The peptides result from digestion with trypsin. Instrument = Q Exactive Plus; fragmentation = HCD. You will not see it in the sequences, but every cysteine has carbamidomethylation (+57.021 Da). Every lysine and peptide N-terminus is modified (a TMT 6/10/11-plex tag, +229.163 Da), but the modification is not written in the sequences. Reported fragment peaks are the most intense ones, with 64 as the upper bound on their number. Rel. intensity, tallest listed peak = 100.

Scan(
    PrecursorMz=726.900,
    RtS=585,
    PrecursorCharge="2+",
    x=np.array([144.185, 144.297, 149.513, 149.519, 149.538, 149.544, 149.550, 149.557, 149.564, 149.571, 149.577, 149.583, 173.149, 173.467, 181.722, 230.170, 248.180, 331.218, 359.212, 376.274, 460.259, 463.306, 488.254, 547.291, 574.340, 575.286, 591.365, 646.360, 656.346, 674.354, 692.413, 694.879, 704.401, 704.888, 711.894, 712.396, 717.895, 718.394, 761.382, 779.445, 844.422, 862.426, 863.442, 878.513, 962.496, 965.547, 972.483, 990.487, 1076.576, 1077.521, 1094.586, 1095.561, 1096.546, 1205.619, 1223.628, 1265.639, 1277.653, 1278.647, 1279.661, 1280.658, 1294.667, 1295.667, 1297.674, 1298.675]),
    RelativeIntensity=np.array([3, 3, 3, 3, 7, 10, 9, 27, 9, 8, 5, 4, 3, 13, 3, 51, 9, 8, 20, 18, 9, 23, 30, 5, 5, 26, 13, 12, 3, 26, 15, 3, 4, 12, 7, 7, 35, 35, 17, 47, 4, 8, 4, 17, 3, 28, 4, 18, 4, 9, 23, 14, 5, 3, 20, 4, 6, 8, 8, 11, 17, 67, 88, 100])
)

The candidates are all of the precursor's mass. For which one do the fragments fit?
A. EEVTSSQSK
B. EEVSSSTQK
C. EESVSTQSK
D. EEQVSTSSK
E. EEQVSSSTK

C; EESVSTQSK. Looking at matched b and y ions, we get 10 for A, 10 for B, 16 for C, 8 for D and 6 for E.

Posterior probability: 0.99
Assignments: {"tag ion": 230.170, "a1": 331.218, "b1": 359.212, "y1": 376.274, "a2": 460.259, "y2": 463.306, "b2": 488.254, "a3": 547.291, "y3-NH3": 574.340, "b3": 575.286, "y3": 591.365, "a4": 646.360, "b4-H2O": 656.346, "b4": 674.354, "y4": 692.413, "prec-H2O^2+": 717.895, "prec-H2O^2+ iso1": 718.394, "b5": 761.382, "y5": 779.445, "b6-H2O": 844.422, "b6": 862.426, "y6": 878.513, "a7": 962.496, "y7": 965.547, "b7-H2O": 972.483, "b7": 990.487, "y8-H2O": 1076.576, "b8": 1077.521, "y8": 1094.586}